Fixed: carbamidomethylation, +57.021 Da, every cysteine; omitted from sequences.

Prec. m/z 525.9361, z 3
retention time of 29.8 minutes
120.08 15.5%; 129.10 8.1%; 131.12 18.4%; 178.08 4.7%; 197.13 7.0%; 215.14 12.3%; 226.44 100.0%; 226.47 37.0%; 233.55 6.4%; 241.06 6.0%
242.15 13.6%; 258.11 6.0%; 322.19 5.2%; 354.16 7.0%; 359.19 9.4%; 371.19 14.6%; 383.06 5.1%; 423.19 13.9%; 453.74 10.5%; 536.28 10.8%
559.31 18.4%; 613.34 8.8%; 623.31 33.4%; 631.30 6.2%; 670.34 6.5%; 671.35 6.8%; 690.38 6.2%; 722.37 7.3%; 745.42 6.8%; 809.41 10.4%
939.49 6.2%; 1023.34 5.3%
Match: LQEIEGPSVSIM[Oxidation]EK, probability 99%
Modifications: oxidation on M12
Chemical formula: C67H114N16O25S
Intensity explained: 36%
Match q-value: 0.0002
Protein: Collagen alpha-1(XIV) chain (COL14A1, Q05707)
Neutral mass: 1574.786 Da
Stretches of unproven order: L1-Q2, I4-G6, M12-K14
What each peak is:
- y3, 423.19
- y4, 536.28
- y5, 623.31
- y6, 722.37
- y7, 809.41
- y8++, 453.74
- b2, 242.15
- b3, 371.19
- b6, 670.34
- y1-H2O, 129.10
- y5-CH4SO, 559.31
- b3-NH3, 354.16

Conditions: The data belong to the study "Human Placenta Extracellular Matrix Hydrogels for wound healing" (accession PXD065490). The sample comes from Homo sapiens. Conditions of this sample: material: decellularized placental extracellular matrix. The proteins underwent trypsin digestion. For these measurements the instrument was Orbitrap Exploris 480.